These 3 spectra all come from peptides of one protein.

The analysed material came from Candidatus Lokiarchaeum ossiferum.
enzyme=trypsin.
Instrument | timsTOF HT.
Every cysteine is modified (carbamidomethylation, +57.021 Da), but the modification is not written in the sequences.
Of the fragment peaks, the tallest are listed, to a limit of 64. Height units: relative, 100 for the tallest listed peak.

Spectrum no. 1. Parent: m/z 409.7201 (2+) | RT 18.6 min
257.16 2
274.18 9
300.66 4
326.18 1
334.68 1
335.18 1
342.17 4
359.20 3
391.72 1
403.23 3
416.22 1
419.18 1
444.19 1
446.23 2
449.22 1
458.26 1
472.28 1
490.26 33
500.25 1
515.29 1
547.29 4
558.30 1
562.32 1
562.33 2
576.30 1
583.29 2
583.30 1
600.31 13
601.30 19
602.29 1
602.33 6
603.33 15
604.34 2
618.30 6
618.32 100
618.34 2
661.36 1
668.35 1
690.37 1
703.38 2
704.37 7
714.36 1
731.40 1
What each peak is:
274.18 y(2)
403.23 y(3)
490.26 y(4)
618.32 y(5)
731.40 y(6)
600.31 y(5)-H2O
601.30 y(5)-NH3
300.66 y(5)-H2O++
Peptide: SIQSEVR
Match probability: 0.99
Other possibilities: none

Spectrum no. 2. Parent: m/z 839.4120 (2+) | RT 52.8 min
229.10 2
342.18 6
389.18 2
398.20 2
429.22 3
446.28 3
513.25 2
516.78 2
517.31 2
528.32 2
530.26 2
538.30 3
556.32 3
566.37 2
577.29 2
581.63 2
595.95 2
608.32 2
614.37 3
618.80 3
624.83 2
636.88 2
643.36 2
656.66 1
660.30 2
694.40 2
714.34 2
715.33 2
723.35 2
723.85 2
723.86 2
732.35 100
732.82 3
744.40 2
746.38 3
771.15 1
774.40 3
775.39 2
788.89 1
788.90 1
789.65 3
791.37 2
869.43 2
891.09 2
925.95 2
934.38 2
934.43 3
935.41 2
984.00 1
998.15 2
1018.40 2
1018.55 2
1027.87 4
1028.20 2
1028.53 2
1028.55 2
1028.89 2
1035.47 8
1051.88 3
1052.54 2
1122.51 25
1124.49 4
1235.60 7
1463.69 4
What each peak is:
446.28 y(3)
517.31 y(4)
614.37 y(5)
774.40 y(6)
934.43 y(7)
1035.47 y(8)
1122.51 y(9)
1235.60 y(10)
1463.69 y(12)
732.35 y(12)++
788.89 y(13)++
556.32 b(5)
744.40 b(7)
723.35 y(12)-H2O++
723.85 y(12)-NH3++
538.30 b(5)-H2O
528.32 a(5)
342.18 internal-LPM
429.22 internal-PMIS
Peptide: TLPMISTCCPAWIK
Match probability: 0.99
Other possibilities: none

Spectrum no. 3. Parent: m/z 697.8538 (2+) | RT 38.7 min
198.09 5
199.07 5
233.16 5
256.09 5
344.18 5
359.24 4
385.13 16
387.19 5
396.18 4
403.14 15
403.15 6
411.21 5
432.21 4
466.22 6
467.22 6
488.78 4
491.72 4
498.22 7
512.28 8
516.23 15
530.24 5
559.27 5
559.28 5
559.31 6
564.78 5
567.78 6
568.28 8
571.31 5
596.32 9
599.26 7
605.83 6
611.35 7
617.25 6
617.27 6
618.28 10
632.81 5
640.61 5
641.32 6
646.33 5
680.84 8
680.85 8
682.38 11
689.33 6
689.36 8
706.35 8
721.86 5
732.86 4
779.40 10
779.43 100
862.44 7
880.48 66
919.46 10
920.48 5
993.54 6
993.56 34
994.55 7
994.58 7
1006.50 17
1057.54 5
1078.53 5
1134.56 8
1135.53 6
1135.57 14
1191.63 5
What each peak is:
359.24 y(3)
706.35 y(6)
862.44 y(8)
919.46 y(9)
1006.50 y(10)
1134.56 y(12)
567.78 y(12)++
641.32 y(13)++
689.36 b(8)
689.33 y(6)-NH3
559.27 y(12)-NH3++
632.81 y(13)-NH3++
233.16 a(2)
568.28 y(12)++ 13C
Peptide: IFGASGGVM[+15.9949]EAALR
Match probability: 0.99
Other possibilities: none

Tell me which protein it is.
NAD(P)H-quinone oxidoreductase subunit I, chloroplastic (NEF87_001209, A0ABY6HR14).

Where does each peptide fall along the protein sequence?
SIQSEVR (210-216), TLPMISTCCPAWIK (293-306), IFGASGGVMEAALR (417-430).

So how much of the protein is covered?
Of the 579 residues in the protein, the peptides cover 35, or 6%.